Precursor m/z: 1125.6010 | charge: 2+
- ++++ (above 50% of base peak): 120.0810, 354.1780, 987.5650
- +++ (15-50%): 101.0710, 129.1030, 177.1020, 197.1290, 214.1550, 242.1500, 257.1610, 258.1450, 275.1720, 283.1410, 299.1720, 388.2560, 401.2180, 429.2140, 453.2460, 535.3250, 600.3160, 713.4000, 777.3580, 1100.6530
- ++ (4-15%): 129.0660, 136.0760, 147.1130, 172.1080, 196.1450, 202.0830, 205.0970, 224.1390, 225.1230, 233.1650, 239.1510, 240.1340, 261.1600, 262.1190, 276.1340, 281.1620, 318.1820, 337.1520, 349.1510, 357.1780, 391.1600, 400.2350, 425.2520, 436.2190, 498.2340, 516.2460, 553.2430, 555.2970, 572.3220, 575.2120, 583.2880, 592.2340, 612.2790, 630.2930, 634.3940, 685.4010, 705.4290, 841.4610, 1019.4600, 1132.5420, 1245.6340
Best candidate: QLGFSNFQDILPGQAVFIQK (very high)
Modified residues: none
Calculated monoisotopic mass: 2249.1845 Da
Precursor error: +1.3 ppm
Matched intensity: 78%
Protein match: Amidophosphoribosyltransferase (ad-7, F5HFP2)
Residues: 223-242
Taxon: Neurospora crassa
Precursor neutral mass: 2249.187 Da
Residues the ladder does not order: Q1-L2, F4-I10, P12-Q14
Fragment annotation:
101.0710	a1
120.0810	Imm-F
129.1030	y1-H2O
147.1130	y1
177.1020	internal GF-CO
202.0830	internal SN
205.0970	internal GF
214.1550	a2
224.1390	b2-H2O
225.1230	b2-NH3
233.1650	internal FI-CO
242.1500	b2
257.1610	y2-H2O
258.1450	y2-NH3
261.1600	internal FI
262.1190	internal NF
275.1720	y2
276.1340	internal FQ
281.1620	b3-H2O
283.1410	internal PGQ
299.1720	b3
318.1820	internal LGF
349.1510	internal FSN
354.1780	internal PGQA
357.1780	internal QDI
388.2560	y3
391.1600	internal FQD
429.2140	b4-NH3
453.2460	internal PGQAV
516.2460	b5-NH3
535.3250	y4
600.3160	internal PGQAVF
630.2930	b6-NH3
634.3940	y5
705.4290	y6
777.3580	b7-NH3
987.5650	y9
1019.4600	b9-H2O
1100.6530	y10
1132.5420	b10-H2O
1245.6340	b11-H2O

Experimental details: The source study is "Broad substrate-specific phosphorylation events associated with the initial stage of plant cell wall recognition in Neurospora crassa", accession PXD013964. Source species: Neurospora crassa. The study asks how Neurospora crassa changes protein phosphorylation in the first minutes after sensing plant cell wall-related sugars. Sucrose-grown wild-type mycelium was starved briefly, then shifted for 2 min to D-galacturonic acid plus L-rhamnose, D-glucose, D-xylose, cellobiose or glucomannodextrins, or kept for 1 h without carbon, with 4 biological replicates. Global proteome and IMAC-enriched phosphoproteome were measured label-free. Sample details: strain: FGSC 2489; genotype: wild type; medium: Vogel's salts, pre-grown on 2% sucrose; treatment: D-galacturonic acid + L-rhamnose; dose: 1 mM each; time: 2 minute. The proteins had been digested by trypsin. MS/MS acquired on Q Exactive.